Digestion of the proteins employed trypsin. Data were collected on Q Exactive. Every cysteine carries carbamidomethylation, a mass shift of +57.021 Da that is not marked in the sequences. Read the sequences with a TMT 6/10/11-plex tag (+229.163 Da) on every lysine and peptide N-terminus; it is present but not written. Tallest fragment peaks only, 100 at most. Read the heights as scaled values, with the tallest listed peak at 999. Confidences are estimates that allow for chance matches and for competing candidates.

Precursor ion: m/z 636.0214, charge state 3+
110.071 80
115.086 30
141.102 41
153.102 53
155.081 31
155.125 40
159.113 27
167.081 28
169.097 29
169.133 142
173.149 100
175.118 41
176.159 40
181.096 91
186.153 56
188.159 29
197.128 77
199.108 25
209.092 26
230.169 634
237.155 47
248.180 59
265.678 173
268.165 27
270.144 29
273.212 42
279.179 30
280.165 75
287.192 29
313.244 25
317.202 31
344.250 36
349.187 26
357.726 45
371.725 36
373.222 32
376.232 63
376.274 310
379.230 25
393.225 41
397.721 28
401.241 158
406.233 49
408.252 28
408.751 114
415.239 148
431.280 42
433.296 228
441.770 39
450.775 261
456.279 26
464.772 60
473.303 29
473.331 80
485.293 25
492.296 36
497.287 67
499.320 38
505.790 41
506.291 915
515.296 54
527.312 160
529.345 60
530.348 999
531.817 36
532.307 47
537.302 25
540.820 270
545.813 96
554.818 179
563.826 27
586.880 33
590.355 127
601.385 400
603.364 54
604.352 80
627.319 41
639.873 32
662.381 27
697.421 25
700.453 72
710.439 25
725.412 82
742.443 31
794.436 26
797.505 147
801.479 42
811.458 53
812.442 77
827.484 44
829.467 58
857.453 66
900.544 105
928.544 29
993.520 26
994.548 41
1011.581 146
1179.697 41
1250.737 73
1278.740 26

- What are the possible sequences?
  SRAPTSVT[+79.9663]PVAPGK
How sure: firm, 99%

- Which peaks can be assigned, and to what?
  141.102: internal AP-CO, 155.081: internal PG, 169.097: internal AP, 169.133: internal PV-CO, 181.096: internal PT-H2O, 197.128: internal PV, 199.108: internal PT, 230.169: whole tag, 237.155: b_2^2, 265.678: y_3^2, 268.165: internal PVA, 270.144: internal APT, 317.202: b_1, 371.725: b_5^2, 376.274: y_1, 406.233: b_6-H2O^2, 415.239: b_6^2, 433.296: y_2, 456.279: b_2-NH3, 464.772: b_7^2, 473.303: b_2, 506.291: b_8-H3PO4^2, 527.312: b_3-NH3, 530.348: y_3, 554.818: b_9-H3PO4^2, 601.385: y_4, 603.364: p-H3PO4^3, 604.352: b_10-H3PO4^2, 639.873: b_11-H3PO4^2, 700.453: y_5, 725.412: b_5-NH3, 742.443: b_5, 797.505: y_6, 801.479: a_6, 811.458: b_6-H2O, 812.442: b_6-NH3, 829.467: b_6, 900.544: a_7, 928.544: b_7, 1011.581: b_8-H3PO4, 1278.740: b_11-H3PO4

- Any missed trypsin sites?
  The count is 1, after R2.